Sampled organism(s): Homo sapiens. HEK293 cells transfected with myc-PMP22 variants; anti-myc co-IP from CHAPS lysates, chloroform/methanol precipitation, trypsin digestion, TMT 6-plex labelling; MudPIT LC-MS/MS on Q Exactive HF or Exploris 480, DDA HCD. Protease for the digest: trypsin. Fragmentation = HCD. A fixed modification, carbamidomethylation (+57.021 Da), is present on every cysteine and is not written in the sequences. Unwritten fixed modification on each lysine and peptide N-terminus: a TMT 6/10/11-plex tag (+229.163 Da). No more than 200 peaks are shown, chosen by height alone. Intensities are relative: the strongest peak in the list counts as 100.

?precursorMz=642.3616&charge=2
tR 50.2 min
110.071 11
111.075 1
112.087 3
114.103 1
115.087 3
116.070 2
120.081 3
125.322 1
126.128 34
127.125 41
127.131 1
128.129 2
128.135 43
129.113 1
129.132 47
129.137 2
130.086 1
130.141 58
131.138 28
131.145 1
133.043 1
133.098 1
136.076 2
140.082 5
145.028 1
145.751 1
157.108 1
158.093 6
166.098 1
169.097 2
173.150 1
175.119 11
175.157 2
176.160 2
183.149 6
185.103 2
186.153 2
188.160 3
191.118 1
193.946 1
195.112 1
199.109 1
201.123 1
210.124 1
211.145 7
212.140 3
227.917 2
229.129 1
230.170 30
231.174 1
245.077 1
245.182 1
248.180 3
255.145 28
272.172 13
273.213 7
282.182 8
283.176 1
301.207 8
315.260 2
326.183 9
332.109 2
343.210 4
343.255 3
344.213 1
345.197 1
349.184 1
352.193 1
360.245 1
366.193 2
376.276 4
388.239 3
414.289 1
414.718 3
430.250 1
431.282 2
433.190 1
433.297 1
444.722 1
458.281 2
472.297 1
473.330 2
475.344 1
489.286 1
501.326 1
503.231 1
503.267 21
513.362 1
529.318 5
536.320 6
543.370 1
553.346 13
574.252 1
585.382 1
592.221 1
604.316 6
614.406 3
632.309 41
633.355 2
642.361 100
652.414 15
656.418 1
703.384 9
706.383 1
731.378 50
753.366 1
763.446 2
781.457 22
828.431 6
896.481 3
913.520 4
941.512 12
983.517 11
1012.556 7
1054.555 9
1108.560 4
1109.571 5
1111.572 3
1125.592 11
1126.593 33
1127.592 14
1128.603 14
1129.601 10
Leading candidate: ASDEVPLAPR
Est. probability: 99%
Runners-up: n/a
Modified residues: only the fixed ones
Chemical formula: C53[13C]4H95N14[15N]O18
Intensity explained: 77%
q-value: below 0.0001
Protein: Adenosine 3'-phospho 5'-phosphosulfate transporter 1 (SLC35B2, Q8TB61)
Position in protein: 88-97
Taxon: Homo sapiens
Explained peaks:
  112.087 immonium R-NH3
  126.128 reporter
  127.125 reporter
  127.131 reporter
  128.129 reporter
  128.135 reporter
  129.113 immonium R
  129.132 reporter
  129.137 reporter
  130.141 reporter
  131.138 reporter
  131.145 reporter
  157.108 y1-H2O
  158.093 y1-NH3
  169.097 internal AP
  175.119 y1
  183.149 internal PL-CO
  211.145 internal PL
  230.170 cleaved tag
  231.174 cleaved tag+i
  245.077 internal DE
  255.145 y2-NH3
  272.172 y2
  273.213 a1
  282.182 internal PLA
  301.207 b1
  326.183 y3-NH3
  332.109 internal SDE
  343.210 y3
  344.213 y3+i
  360.245 a2
  388.239 b2
  503.267 b3
  536.320 y5-NH3
  553.346 y5
  604.316 a4
  632.309 b4
  633.355 parent-H2O^2
  642.361 parent^2
  652.414 y6
  703.384 a5
  731.378 b5
  763.446 y7-H2O
  781.457 y7
  828.431 b6
  896.481 y8
  913.520 a7
  941.512 b7
  983.517 y9
  1012.556 b8